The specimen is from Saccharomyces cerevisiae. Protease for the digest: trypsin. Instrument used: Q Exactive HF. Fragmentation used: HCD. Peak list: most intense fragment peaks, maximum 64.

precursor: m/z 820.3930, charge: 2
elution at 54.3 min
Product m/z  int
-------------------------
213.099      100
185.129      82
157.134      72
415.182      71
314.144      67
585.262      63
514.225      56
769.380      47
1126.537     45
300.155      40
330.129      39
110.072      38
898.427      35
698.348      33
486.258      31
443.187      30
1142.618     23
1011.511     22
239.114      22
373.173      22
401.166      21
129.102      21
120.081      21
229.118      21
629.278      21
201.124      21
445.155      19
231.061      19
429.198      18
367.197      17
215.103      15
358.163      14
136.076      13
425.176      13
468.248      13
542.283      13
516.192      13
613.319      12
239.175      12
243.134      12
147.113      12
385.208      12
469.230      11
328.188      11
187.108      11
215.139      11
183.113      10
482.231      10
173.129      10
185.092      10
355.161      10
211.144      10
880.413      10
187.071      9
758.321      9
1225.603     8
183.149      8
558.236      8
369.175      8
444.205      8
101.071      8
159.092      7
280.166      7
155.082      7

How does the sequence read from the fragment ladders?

At charge 2+, a precursor m/z of 820.3930 gives a neutral mass of 1638.771 Da.

Start at 19.018 (water plus a proton) and follow the y series from the C-terminus:
y2 213.099: +194.081 = a gap, perhaps G + H
y3 314.144: +101.045 = T
y4 443.187: +129.043 = E
y5 514.225: +71.038 = A
y6 585.262: +71.037 = A
y7 698.348: +113.086 = L/I
y8 769.380: +71.032 = A
y9 898.427: +129.047 = E
y10 1011.511: +113.084 = L/I
y11 1126.537: +115.026 = D
y12 1225.603: +99.066 = V
Final y -> MH+: 414.18 = a gap that this step does not resolve

b series, read from the N-terminus, starting from a proton (1.007):
b2 185.129: +184.122 = a gap, perhaps A + L/I
b3 300.155: +115.026 = D
b4 415.182: +115.027 = D
b6 629.278: +214.096 = a gap, perhaps D + V

Sequence with mass gaps: <184.122>DDVDLEALAAET<194.081>. L = Leu or Ile.

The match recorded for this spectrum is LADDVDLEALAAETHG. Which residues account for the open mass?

184.122 = LA (calculated 184.121)
194.081 = HG (calculated 194.080)
The peptide's calculated mass is 1638.774 Da.

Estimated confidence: 0.99
Assignments:
mz,ion
110.072,immonium H
157.134,a2+
185.129,b2+
187.071,internal-AD
187.108,internal-DV-CO
201.124,internal-DL-CO
213.099,y2+
215.103,internal-DV
215.139,internal-LE-CO
229.118,internal-DL
231.061,internal-DD
239.114,internal-TH
243.134,internal-LE
300.155,b3+
314.144,y3+
328.188,internal-VDL
330.129,internal-DDV
358.163,internal-DLE
373.173,internal-AAET
385.208,internal-EALA
401.166,internal-ADDV
415.182,b4+
425.176,y4-H2O+
429.198,internal-DLEA
443.187,y4+
445.155,internal-DDVD
514.225,y5+
585.262,y6+
629.278,b6+
698.348,y7+
769.380,y8+
880.413,y9-H2O+
898.427,y9+
1011.511,y10+
1126.537,y11+
1225.603,y12+